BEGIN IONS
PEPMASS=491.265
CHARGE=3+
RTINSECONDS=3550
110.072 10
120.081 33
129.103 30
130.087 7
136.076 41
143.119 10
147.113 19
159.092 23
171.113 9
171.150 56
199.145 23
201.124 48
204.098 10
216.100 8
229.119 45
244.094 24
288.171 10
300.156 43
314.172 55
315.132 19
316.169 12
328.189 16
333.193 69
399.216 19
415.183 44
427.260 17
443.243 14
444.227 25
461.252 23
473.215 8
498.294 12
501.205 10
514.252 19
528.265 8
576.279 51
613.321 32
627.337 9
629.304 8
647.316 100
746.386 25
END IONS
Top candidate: VVDLADIVADQWK
Confidence in the match: very strong
Backbone bonds with an ion: 11 of 12
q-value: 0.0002
Taxon: Triticum aestivum
Observed mass: 1470.773 Da
Order taken from the database: none
Fragment assignments: y1+ at 147.113; y2+ at 333.193; y3+ at 461.252; y4+ at 576.279; y5+ at 647.316; y6+ at 746.386; b2+ at 199.145; b3+ at 314.172; b4+ at 427.260; b5+ at 498.294; b6+ at 613.321; y1-H2O+ at 129.103; y1-NH3+ at 130.087; y2-NH3+ at 316.169; y3-H2O+ at 443.243; y3-NH3+ at 444.227; y5-H2O+ at 629.304; a2+ at 171.150; VA-CO internal at 143.119; VA internal at 171.113; DL-CO internal at 201.124; DQ-CO internal at 216.100; DL internal at 229.119; DQ internal at 244.094; DLA internal at 300.156; ADQ internal at 315.132; VDL internal at 328.189; DLAD internal at 415.183; immonium W at 159.092

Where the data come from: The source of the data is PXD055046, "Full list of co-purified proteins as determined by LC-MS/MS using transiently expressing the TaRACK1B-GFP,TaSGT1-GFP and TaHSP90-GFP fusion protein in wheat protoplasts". Sample organism: Triticum aestivum. Cleavage enzyme: trypsin. Method used for fragmentation: HCD.